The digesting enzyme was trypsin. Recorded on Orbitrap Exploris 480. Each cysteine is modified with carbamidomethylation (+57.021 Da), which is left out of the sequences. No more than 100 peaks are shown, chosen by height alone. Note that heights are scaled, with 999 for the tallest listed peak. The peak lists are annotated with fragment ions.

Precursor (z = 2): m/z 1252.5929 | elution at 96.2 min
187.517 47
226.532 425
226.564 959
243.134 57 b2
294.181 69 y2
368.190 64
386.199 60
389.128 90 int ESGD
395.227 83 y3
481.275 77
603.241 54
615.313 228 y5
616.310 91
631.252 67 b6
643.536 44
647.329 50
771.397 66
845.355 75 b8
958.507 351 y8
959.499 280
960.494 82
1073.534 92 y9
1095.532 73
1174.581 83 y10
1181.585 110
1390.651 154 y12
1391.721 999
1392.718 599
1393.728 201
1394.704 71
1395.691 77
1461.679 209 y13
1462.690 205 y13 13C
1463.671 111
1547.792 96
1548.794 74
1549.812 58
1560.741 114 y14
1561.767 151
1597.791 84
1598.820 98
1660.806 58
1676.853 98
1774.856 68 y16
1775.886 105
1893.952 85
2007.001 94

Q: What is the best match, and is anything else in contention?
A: LESGDEVDVVASETDPFVGYTFK (0.99)

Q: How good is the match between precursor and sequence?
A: From the calculated m/z, 1252.5894, an error of +2.8 ppm follows.